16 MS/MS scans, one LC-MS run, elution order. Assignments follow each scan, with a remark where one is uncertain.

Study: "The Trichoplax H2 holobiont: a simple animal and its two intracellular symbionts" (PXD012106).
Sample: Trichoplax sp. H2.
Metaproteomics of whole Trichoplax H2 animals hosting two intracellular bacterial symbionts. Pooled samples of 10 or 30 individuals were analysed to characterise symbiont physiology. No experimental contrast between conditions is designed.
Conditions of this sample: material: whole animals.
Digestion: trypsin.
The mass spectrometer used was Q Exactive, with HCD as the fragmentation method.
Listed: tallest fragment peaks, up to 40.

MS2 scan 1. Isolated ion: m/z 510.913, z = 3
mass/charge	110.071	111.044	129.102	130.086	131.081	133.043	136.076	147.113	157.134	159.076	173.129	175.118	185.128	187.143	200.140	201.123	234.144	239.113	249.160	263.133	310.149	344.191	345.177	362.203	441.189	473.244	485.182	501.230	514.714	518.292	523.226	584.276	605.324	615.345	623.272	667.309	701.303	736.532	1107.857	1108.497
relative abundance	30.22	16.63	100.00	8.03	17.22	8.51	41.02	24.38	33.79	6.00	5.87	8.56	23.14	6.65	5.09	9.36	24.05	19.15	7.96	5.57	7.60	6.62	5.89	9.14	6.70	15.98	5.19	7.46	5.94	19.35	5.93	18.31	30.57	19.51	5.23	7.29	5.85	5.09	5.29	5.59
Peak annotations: 147.113 (y1 +K) | 234.144 (y2 +S) | 362.203 (y3 +Q) | 518.292 (y5 +GV) | 605.324 (y6 +S) | 1108.497 (y10) | 185.128 (b2 +IA) | 129.102 (y1-H2O) | 130.086 (y1-NH3) | 344.191 (y3-H2O) | 345.177 (y3-NH3) | 157.134 (a2) | 310.149 (int(ATH)) | 441.189 (int(ATHM)) | 485.182 (int(THMD)) | 110.071 (imm(H))
Sequence: IATHMDQESGVQSK
Probability: 99%
Lower-ranked matches: none close

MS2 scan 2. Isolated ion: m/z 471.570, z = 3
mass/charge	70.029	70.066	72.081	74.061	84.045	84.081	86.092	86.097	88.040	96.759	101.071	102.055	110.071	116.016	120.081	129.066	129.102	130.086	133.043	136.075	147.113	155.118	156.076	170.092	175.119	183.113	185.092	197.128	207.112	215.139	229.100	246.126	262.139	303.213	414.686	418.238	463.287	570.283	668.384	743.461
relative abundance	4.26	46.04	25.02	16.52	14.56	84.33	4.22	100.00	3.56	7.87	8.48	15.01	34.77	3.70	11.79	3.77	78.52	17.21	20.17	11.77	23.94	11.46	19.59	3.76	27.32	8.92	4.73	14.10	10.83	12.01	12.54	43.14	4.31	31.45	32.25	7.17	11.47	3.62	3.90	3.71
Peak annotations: 175.119 (y1 +R) | 303.213 (y2 +K) | 418.238 (y3 +D) | 668.384 (y5 +HI) | 133.043 (a1) | 246.126 (a2) | 84.045 (imm(E-H2O)) | 84.081 (imm(K-NH3)) | 86.097 (imm(L/I)) | 88.040 (imm(D)) | 102.055 (imm(E)) | 110.071 (imm(H))
Sequence: C[Carbamidomethyl]LEDNLHIDKR
Probability: 98%
Lower-ranked matches: none close

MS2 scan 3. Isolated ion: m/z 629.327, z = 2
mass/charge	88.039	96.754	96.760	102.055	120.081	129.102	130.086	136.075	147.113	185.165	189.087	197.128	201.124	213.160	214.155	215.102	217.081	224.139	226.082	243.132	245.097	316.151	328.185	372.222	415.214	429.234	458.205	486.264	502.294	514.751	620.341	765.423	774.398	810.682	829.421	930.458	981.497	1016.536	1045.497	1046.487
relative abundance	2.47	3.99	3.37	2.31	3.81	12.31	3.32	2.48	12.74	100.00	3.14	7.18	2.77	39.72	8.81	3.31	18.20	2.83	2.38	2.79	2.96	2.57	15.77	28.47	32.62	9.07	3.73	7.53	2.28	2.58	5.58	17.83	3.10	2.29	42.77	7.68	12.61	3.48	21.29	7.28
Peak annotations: 147.113 (y1 +K) | 372.222 (y4 +PGA) | 486.264 (y5 +N) | 829.421 (y8 +PM[Oxidation]V) | 415.214 (y8^2+) | 930.458 (y9 +T) | 1045.497 (y10 +D) | 213.160 (b2 +IV) | 328.185 (b3 +D) | 429.234 (b4 +T) | 129.102 (y1-H2O) | 130.086 (y1-NH3) | 201.124 (y2-NH3) | 765.423 (y8-CH4SO) | 981.497 (y10-CH4SO) | 185.165 (a2) | 189.087 (int(DT-CO)) | 215.102 (int(VD)) | 217.081 (int(DT)) | 245.097 (int(PM[Oxidation])) | 316.151 (int(VDT)) | 458.205 (int(PM[Oxidation]VN)) | 88.039 (imm(D))
Sequence: IVDTPM[Oxidation]VNPGAK
Probability: 99%
Lower-ranked matches: none close

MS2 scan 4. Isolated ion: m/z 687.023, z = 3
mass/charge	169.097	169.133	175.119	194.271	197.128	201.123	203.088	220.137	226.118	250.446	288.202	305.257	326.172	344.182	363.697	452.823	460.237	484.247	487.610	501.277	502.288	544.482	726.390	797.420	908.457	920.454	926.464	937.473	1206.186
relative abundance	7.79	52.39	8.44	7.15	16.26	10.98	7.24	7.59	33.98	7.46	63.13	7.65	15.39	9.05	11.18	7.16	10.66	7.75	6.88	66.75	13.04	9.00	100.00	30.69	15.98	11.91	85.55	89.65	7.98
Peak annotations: 175.119 (y1 +R) | 501.277 (y5) | 726.390 (y7 +PQ) | 363.697 (y7^2+) | 797.420 (y8 +A) | 926.464 (y9 +E) | 326.172 (b6^2+) | 937.473 (b9 +ATN) | 484.247 (y5-NH3) | 908.457 (y9-H2O) | 920.454 (b9-NH3) | 460.237 (b9-H2O^2+) | 197.128 (a2) | 169.097 (int(PA)) | 226.118 (int(PQ))
Sequence: [Gln->pyro-Glu]-QINSKPATNPVEAPQPATGR
Probability: 90%
Lower-ranked matches: none close

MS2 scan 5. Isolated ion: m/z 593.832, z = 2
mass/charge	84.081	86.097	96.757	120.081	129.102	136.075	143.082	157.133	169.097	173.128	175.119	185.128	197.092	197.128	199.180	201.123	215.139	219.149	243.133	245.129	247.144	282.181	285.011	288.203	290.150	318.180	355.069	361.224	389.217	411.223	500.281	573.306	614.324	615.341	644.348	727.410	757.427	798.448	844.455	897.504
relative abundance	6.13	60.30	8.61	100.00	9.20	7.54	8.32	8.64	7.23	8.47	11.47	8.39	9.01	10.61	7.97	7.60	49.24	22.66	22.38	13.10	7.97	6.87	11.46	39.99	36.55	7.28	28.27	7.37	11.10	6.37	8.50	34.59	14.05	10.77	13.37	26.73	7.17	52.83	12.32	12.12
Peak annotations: 175.119 (y1 +R) | 288.203 (y2 +L) | 500.281 (y4 +PD) | 614.324 (y5 +N) | 727.410 (y6 +I) | 798.448 (y7 +A) | 143.082 (b2 +AA) | 290.150 (b3 +F) | 389.217 (b4 +V) | 361.224 (a4) | 157.133 (int(AI-CO)) | 185.128 (int(AI)) | 219.149 (int(FV-CO)) | 247.144 (int(FV)) | 318.180 (int(AFV)) | 86.097 (imm(L/I)) | 120.081 (imm(F))
Sequence: AAFVAINPDLR
Probability: 99%
Lower-ranked matches: none close

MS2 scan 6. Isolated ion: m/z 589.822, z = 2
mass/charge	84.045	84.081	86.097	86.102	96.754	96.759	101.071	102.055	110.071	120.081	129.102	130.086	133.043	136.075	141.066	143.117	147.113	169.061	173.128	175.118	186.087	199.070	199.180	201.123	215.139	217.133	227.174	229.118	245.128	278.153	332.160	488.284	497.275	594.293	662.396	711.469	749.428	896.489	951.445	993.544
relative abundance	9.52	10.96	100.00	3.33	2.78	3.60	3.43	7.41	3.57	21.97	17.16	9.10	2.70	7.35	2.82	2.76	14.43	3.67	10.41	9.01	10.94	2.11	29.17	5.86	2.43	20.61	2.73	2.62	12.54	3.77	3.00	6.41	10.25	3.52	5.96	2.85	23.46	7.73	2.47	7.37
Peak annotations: 175.118 (y1 +R) | 662.396 (y5) | 749.428 (y6 +S) | 896.489 (y7 +F) | 993.544 (y8 +P) | 497.275 (y8^2+) | 186.087 (b2 +AN) | 169.061 (b2-NH3) | 217.133 (int(PF-CO)) | 245.128 (int(PF)) | 332.160 (int(PFS)) | 488.284 (int(FQVI)) | 84.045 (imm(Q-NH3)) | 86.097 (imm(L/I)) | 101.071 (imm(Q)) | 120.081 (imm(F))
Sequence: ANPFSFQVIR
Probability: 99%
Lower-ranked matches: none close

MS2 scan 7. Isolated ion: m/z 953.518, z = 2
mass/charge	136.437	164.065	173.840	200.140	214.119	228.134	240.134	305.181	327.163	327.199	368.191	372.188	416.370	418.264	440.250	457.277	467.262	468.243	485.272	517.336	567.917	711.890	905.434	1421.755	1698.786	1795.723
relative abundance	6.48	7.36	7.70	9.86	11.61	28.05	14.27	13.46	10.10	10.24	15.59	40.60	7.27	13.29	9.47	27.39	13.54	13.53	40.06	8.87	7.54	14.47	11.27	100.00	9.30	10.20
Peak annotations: 305.181 (y3 +TGK) | 418.264 (y4 +I) | 517.336 (y5 +V) | 1421.755 (y14) | 372.188 (b4) | 485.272 (b5 +L) | 240.134 (b3-H2O) | 467.262 (b5-H2O) | 468.243 (b5-NH3) | 457.277 (a5) | 200.140 (int(NL-CO)) | 214.119 (int(VN)) | 228.134 (int(NL))
Sequence: ASVNLPTSSAAYQVVITGK
Probability: 90%
Lower-ranked matches: none close

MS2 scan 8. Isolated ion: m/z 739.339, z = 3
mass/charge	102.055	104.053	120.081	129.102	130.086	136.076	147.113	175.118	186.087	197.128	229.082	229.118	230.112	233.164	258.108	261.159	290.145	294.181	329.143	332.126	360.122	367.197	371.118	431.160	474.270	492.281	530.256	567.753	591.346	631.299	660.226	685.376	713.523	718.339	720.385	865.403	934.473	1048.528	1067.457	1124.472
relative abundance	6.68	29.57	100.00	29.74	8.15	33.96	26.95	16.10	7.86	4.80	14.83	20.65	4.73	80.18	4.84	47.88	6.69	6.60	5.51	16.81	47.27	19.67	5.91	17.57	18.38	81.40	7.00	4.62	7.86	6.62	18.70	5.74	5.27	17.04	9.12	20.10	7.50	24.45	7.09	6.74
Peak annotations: 147.113 (y1 +K) | 367.197 (y3 +GY) | 530.256 (y4 +Y) | 631.299 (y5 +T) | 718.339 (y6 +S) | 865.403 (y7 +F) | 1067.457 (y9 +SD) | 1124.472 (y10 +G) | 261.159 (b2 +FL) | 129.102 (y1-H2O) | 130.086 (y1-NH3) | 233.164 (a2) | 229.118 (int(ID)) | 230.112 (int(SAA)) | 120.081 (imm(F)) | 136.076 (imm(Y))
Sequence: FLIDDSAATGTGSDFSTYGYK
Probability: 90%
Lower-ranked matches: none close

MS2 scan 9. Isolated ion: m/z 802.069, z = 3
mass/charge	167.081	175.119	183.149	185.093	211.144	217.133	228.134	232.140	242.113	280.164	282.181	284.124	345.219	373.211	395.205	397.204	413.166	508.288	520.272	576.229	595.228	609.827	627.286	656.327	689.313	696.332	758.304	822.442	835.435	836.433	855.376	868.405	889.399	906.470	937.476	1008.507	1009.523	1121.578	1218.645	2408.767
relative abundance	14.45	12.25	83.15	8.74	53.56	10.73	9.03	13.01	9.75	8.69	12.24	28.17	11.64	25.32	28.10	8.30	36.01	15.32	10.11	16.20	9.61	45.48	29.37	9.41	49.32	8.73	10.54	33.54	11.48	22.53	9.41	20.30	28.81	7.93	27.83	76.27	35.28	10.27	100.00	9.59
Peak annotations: 175.119 (y1 +R) | 232.140 (y2 +G) | 395.205 (y3 +Y) | 508.288 (y4 +L) | 822.442 (y7 +SNL) | 937.476 (y8 +D) | 1008.507 (y9 +A) | 1121.578 (y10 +I) | 1218.645 (y11 +P) | 609.827 (y11^2+) | 889.399 (b8) | 595.228 (b6-H2O) | 758.304 (b7-H2O) | 167.081 (int(PS-H2O)) | 183.149 (int(LP-CO)) | 185.093 (int(PS)) | 211.144 (int(LP)) | 228.134 (int(NL)) | 282.181 (int(PIA)) | 284.124 (int(PGE)) | 413.166 (int(PGEE)) | 576.229 (int(PGEEY)) | 689.313 (int(PGEEYL))
Sequence: EAPGEEYLPSIPIADSNLLYGR
Probability: 90%
Lower-ranked matches: none close

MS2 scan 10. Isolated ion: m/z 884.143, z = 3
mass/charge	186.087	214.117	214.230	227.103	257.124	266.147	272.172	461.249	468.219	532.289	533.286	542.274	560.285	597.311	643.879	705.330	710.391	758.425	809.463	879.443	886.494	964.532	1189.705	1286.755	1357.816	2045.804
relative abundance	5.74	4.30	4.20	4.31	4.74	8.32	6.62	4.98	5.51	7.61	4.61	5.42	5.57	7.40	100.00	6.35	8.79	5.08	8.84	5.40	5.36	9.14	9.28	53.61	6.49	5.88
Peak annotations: 272.172 (y2 +PR) | 597.311 (y5 +SHT) | 710.391 (y6 +L) | 809.463 (y7 +V) | 1189.705 (y11) | 1286.755 (y12 +P) | 643.879 (y12^2+) | 1357.816 (y13 +A) | 758.425 (y15^2+ +AS) | 886.494 (y18^2+ +GQA) | 964.532 (y20^2+ +GV) | 186.087 (b3 +AGG) | 560.285 (b7) | 879.443 (b10 +YGV) | 542.274 (b7-H2O) | 705.330 (b8-H2O) | 532.289 (a7) | 214.117 (int(GVG)) | 257.124 (int(GQA))
Sequence: AGGFGGIYGVGQAASAPPALVVLSHTPR
Probability: 90%
Lower-ranked matches: none close

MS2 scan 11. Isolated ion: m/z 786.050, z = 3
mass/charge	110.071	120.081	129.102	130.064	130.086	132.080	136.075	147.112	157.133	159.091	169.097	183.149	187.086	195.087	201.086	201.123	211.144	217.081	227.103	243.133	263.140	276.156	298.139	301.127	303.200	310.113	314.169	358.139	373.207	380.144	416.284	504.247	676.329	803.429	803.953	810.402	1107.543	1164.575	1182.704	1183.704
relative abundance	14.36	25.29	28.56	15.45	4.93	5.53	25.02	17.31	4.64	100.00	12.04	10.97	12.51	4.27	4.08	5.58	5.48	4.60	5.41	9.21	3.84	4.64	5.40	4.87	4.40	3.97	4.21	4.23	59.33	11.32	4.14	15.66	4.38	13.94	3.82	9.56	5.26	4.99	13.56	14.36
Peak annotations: 147.112 (y1 +K) | 276.156 (y2 +E) | 373.207 (y3 +P) | 504.247 (y4 +M) | 1164.575 (y9) | 301.127 (b3 +GGW) | 129.102 (y1-H2O) | 130.086 (y1-NH3) | 217.081 (int(SE)) | 227.103 (int(PE)) | 263.140 (int(YV)) | 358.139 (int(MPE)) | 380.144 (int(SEY)) | 120.081 (imm(F)) | 136.075 (imm(Y)) | 159.091 (imm(W))
Sequence: GGWSEYVVADKDFVWLMPEK
Probability: 90%
Lower-ranked matches: none close

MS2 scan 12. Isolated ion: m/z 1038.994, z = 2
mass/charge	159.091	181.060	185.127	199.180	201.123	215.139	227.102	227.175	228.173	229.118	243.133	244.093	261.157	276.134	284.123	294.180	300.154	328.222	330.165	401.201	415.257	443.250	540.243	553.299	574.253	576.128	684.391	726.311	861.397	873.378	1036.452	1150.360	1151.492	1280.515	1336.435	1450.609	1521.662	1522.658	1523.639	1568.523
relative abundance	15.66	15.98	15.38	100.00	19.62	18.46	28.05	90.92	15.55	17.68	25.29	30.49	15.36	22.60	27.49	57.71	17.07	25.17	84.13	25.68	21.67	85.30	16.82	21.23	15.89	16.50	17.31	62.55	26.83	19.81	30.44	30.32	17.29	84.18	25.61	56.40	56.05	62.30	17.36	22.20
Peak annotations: 294.180 (y2 +FK) | 540.243 (y4 +MD) | 726.311 (y6 +GE) | 873.378 (y7 +F) | 1036.452 (y8 +Y) | 1280.515 (y10 +ED) | 1450.609 (y12 +GI) | 1521.662 (y13 +A) | 227.175 (b2 +IL) | 328.222 (b3 +T) | 443.250 (b4 +D) | 684.391 (b7 +IAG) | 199.180 (a2) | 415.257 (a4) | 185.127 (int(IA)) | 201.123 (int(DI-CO)) | 215.139 (int(LT)) | 229.118 (int(DI)) | 243.133 (int(IE)) | 300.154 (int(DIA)) | 330.165 (int(LTD)) | 401.201 (int(TDIA)) | 1522.658 (y13 13C)
Sequence: ILTDIAGIEDYFGEMDFK
Probability: 99%
Lower-ranked matches: none close

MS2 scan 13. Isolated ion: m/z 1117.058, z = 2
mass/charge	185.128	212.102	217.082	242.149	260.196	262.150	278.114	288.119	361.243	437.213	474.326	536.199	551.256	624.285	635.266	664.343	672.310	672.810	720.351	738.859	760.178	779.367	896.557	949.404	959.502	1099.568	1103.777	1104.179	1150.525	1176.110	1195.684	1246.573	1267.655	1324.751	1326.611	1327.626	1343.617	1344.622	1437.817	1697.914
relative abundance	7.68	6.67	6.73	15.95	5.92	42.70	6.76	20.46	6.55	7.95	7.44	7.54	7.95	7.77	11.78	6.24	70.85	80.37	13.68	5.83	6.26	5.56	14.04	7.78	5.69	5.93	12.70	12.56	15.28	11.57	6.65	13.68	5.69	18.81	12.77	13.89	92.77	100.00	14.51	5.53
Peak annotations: 260.196 (y2 +LK) | 361.243 (y3 +T) | 474.326 (y4 +L) | 896.557 (y8) | 1195.684 (y11 +DAI) | 1324.751 (y12 +E) | 1437.817 (y13 +L) | 1697.914 (y15 +ME) | 278.114 (b2 +YN) | 536.199 (b4 +EE)
Sequence: YNEEMELEDAIHTAILTLK
Probability: 90%
Lower-ranked matches: none close

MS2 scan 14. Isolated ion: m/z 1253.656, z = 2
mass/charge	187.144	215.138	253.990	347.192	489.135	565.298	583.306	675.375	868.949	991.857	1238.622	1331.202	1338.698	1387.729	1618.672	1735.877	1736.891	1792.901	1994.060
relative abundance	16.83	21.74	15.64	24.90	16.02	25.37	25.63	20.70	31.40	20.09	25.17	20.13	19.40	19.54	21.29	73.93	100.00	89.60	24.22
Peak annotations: 347.192 (y3 +EAK) | 675.375 (y7) | 1238.622 (y12) | 1735.877 (y17) | 1792.901 (y18 +G) | 215.138 (b2 +TL) | 583.306 (b6-H2O) | 187.144 (a2) | 1736.891 (y17 13C)
Sequence: TLEGLSLGPGPFVSALEYATGVEAK
Probability: 90%
Lower-ranked matches: none close

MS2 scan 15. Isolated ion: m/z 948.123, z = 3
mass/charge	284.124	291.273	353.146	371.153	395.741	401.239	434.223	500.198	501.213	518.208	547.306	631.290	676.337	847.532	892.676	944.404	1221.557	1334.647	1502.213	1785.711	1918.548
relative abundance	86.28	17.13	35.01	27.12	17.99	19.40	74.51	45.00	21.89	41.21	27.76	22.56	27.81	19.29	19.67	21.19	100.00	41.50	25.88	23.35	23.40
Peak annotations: 434.223 (y4) | 547.306 (y5 +I) | 1221.557 (y11) | 518.208 (b5) | 631.290 (b6 +L) | 284.124 (b3-H2O) | 371.153 (b4-H2O) | 500.198 (b5-H2O)
Sequence: [Acetyl]-ASTSELAC[Carbamidomethyl]VYSALILSDDEVEITADK
Probability: 60%
Lower-ranked matches: none close

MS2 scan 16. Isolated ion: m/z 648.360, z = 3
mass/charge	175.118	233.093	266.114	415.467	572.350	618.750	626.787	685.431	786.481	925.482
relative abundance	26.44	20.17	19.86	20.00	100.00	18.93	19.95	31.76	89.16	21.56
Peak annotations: 175.118 (y1 +R) | 572.350 (y5) | 685.431 (y6 +L) | 786.481 (y7 +T) | 233.093 (a2)
Sequence: EMSGDLLQGLLTLVQVAR
Probability: 60%
Lower-ranked matches: none close